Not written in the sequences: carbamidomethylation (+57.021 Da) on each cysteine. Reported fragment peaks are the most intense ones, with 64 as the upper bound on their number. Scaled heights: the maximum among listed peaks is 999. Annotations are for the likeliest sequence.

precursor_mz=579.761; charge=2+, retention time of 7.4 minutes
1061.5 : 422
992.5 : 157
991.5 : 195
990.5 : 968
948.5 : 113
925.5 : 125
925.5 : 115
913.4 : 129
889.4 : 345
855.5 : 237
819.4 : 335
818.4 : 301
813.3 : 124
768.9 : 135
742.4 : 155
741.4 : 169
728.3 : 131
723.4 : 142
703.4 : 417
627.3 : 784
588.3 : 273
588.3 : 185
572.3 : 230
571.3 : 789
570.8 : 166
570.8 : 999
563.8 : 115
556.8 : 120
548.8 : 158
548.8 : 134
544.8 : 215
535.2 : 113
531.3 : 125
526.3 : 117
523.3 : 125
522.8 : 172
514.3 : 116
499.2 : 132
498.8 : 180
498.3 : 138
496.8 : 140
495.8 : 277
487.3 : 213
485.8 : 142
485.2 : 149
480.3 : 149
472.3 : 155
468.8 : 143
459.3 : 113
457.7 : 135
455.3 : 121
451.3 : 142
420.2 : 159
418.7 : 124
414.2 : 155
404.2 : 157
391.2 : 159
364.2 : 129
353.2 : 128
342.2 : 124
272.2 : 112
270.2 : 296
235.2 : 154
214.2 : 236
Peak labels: 459.3 y3+, 588.3 y4+, 703.4 y5+, 818.4 y6+, 889.4 y7+, 990.5 y8+, 495.8 y8++, 1061.5 y9+, 531.3 y9++, 270.2 b3+, 819.4 b8-H2O+, 570.8 prec-H2O++, 991.5 y8+ isotope
Assignment: PATADDEHFR
Reliability: 0.99
Modified residues: none
Molecular formula: C49H71N15O18
Theoretical neutral mass: 1157.5102 Da
Share of listed intensity explained: 36%
Backbone bonds with an ion: 7 of 9
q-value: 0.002
Organism: Saccharomyces cerevisiae
Precursor neutral mass: 1157.507 Da
Stretches of unproven order: H8-R10

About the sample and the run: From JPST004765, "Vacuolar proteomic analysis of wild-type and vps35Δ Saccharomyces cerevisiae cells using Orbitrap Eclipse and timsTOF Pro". In terms of species, the sample is from Saccharomyces cerevisiae. Experimental condition: strain: BY4741; material: isolated vacuoles; genotype: vps35 deletion; time: stationary phase. The digesting enzyme was trypsin. Low-resolution MS/MS; allow 0.5 m/z on fragment masses.